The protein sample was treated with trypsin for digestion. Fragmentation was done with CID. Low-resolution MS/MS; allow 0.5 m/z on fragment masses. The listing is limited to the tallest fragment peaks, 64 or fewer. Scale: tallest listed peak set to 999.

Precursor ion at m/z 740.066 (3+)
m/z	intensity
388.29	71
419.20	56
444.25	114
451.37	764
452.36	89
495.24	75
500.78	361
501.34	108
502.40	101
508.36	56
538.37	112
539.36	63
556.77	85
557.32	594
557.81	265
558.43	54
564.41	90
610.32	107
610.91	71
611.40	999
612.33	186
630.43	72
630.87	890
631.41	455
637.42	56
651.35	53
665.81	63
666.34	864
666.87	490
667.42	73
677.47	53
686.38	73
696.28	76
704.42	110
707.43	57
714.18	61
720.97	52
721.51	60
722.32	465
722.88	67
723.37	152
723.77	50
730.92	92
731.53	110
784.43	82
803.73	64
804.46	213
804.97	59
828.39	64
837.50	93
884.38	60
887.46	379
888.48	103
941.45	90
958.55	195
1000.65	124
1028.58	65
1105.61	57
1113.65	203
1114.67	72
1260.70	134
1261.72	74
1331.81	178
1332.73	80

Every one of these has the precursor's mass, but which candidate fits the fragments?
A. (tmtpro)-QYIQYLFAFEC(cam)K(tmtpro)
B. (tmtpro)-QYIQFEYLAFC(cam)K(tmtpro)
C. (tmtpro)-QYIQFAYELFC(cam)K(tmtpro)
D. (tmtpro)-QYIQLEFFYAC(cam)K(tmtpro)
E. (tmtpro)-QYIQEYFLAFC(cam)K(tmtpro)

A, (tmtpro)-QYIQYLFAFEC(cam)K(tmtpro). Series b and y, matched ions: 12 for A, 5 for B, 5 for C, 3 for D and 3 for E.

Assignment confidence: 0.99
Ion assignments: y4^2 (444.25), y1 (451.37), y1 iso1 (452.36), b5^2 (500.78), b6^2 (557.32), y7^2 (610.32), y2 (611.40), y2 iso1 (612.33), b7^2 (630.87), b8^2 (666.34), b9-H2O^2 (730.92), b10^2 (804.46), b4 (837.50), y4 (887.46), y4 iso1 (888.48), y5-NH3 (941.45), y5 (958.55), b5 (1000.65), y6 (1105.61), b6 (1113.65), b6 iso1 (1114.67), b7 (1260.70), b7 iso1 (1261.72), b8 (1331.81), b8 iso1 (1332.73)